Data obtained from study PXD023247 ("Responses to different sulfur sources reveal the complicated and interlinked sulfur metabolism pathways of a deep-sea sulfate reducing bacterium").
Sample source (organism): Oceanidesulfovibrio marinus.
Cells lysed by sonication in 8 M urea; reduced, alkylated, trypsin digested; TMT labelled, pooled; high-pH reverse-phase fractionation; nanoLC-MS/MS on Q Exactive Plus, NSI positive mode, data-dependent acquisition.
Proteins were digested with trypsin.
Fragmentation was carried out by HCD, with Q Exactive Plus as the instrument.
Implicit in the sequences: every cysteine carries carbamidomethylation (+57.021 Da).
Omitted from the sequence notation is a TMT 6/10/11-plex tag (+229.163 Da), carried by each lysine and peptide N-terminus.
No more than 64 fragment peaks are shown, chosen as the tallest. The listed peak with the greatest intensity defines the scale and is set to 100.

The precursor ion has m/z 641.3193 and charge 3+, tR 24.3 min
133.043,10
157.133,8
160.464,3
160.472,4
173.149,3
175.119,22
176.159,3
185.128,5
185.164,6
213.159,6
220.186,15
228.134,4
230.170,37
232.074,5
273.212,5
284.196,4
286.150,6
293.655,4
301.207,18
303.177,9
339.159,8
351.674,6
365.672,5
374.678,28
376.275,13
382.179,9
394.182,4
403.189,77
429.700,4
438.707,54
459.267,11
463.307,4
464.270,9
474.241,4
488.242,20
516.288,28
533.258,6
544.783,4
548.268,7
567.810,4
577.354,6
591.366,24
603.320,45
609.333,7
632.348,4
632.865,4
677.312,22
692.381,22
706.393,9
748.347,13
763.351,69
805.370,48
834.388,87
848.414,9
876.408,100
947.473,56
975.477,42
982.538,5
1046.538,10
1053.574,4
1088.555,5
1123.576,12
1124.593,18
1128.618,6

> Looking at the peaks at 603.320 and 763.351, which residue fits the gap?
The distance between the peaks is 160.031, which fits the residue mass of cysteine (C) with carbamidomethylation, 160.031.

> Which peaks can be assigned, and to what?
- imm C(cam), 133.04
- int LA-CO, 157.13
- y1, 175.12
- int LA, 185.13
- int VL-CO, 185.16
- int VL, 213.16
- int VQ, 228.13
- cleaved tag, 230.17
- int AC, 232.07
- a1, 273.21
- int AVL, 284.20
- y2-NH3, 286.15
- b1, 301.21
- y2, 303.18
- y7++, 382.18
- y4, 459.27
- y9++, 474.24
- y5, 516.29
- b3, 548.27
- y6, 603.32
- b4, 677.31
- b5, 748.35
- y7, 763.35
- b6, 805.37
- y8, 834.39
- a7, 848.41
- b7, 876.41
- y9, 947.47
- b8, 975.48
- y10, 1046.54
- b9, 1088.56

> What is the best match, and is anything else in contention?
1) ASCEAGAVLACSGGVQR: 99%

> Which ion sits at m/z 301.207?
m/z: 301.207 | Ion: b1 | Description: the first residue (A), charge 1+